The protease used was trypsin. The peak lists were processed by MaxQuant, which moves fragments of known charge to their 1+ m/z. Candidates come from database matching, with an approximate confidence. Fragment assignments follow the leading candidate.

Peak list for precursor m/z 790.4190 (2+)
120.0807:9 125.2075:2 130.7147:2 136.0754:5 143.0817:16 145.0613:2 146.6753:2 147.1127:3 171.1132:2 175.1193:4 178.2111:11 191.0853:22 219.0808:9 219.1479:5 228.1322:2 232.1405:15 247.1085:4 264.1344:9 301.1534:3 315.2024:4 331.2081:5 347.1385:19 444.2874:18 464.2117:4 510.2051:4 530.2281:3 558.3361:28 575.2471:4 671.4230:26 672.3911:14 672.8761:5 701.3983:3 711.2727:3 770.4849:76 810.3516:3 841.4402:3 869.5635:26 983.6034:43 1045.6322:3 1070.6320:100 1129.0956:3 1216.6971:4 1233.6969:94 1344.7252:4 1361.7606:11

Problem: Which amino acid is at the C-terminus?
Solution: R = arginine.

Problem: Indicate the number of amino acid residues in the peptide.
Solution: The peptide is 14 residues long.

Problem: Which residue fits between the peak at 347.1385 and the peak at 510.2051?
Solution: With a residue mass of 163.0633, tyrosine (Y) matches the gap of 163.0666.

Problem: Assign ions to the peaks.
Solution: 136.08 -> imm Y; 175.12 -> y1; 191.09 -> a2; 219.08 -> b2; 232.14 -> y2; 301.15 -> internal SNV; 331.21 -> y3; 347.14 -> b3; 444.29 -> y4; 464.21 -> internal YSNV; 510.21 -> b4; 558.34 -> y5; 671.42 -> y6; 672.88 -> y12-NH3(2+); 711.27 -> b6; 770.48 -> y7; 810.35 -> b7; 869.56 -> y8; 983.60 -> y9; 1070.63 -> y10; 1233.70 -> y11; 1344.73 -> y12-NH3; 1361.76 -> y12

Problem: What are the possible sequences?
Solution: SMQYSNVVINLVGR
Est. probability: 99%